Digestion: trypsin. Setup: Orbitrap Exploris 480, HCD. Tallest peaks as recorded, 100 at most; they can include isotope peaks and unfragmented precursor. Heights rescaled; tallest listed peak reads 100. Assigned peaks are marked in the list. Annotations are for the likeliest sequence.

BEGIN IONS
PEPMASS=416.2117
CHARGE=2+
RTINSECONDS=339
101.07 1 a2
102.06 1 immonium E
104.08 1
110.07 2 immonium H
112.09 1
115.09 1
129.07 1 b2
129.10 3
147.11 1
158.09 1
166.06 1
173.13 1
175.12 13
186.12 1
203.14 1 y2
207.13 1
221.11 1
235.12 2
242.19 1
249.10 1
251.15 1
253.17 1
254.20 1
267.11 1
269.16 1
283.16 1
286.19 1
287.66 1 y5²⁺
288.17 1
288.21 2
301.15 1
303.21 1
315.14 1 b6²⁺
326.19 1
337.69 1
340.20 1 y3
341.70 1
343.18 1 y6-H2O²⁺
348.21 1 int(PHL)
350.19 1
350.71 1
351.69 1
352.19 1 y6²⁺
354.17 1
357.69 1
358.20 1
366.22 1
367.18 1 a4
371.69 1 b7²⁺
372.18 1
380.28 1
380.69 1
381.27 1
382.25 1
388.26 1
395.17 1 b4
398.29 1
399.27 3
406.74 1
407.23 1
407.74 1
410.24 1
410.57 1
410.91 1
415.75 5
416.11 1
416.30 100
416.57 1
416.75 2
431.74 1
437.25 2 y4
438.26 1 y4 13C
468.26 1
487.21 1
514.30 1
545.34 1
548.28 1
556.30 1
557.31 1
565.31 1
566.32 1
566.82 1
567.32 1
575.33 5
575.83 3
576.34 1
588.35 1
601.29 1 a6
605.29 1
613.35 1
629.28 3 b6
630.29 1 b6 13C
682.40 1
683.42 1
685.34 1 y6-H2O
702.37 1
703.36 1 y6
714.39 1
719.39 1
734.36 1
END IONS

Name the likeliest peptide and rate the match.
GAEHPHLA - confident

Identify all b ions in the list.
b2, b4, b6 and b7.

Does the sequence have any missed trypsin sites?
None present.